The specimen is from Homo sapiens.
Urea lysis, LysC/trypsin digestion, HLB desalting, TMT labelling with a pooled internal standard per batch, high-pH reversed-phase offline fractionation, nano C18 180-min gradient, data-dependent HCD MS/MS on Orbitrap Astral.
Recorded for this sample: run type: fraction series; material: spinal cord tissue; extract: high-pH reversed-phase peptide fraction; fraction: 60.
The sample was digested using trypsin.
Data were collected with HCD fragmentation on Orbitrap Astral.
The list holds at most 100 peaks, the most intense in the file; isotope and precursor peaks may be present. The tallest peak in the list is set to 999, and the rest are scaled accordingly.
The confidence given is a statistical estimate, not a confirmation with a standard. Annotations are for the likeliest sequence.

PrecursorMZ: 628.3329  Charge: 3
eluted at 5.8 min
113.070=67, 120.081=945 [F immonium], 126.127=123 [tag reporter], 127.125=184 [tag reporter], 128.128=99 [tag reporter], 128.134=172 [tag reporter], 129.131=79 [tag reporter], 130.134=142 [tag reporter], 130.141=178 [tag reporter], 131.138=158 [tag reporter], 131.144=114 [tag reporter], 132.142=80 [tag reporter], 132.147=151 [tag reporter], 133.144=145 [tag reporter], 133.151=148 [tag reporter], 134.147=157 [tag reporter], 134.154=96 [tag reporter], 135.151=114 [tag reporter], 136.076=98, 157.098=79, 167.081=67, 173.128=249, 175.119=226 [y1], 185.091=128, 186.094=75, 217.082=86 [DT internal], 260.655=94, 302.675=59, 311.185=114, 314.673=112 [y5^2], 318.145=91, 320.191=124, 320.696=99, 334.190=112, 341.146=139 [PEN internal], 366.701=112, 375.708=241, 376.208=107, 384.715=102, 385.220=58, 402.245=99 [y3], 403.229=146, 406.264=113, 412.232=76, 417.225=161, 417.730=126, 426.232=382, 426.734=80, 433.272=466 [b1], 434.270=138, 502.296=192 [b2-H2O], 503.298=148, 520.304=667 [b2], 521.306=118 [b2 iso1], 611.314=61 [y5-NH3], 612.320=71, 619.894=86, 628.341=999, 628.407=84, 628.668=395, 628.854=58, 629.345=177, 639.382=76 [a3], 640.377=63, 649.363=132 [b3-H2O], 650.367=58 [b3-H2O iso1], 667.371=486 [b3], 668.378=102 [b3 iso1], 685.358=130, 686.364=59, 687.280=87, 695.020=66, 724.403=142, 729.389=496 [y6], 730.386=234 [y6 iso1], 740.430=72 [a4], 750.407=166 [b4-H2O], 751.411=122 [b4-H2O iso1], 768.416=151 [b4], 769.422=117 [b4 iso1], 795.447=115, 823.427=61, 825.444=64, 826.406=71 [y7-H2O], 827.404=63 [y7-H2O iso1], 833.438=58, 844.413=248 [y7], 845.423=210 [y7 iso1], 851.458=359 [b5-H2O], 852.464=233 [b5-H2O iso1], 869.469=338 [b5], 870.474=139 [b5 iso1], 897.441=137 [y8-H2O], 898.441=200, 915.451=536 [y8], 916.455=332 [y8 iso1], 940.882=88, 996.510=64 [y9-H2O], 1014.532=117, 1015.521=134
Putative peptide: [TMTpro]-QSFTTVADTPENLR - confident, 99%
Calculated mass: 1881.9757 Da
Matched intensity: 60%
Bonds covered: 11 of 13
From protein: Isoform 2 of Nebulette (NEBL, O76041-2)
Residues: 60-73
Organism: Homo sapiens
Precursor neutral mass: 1881.977 Da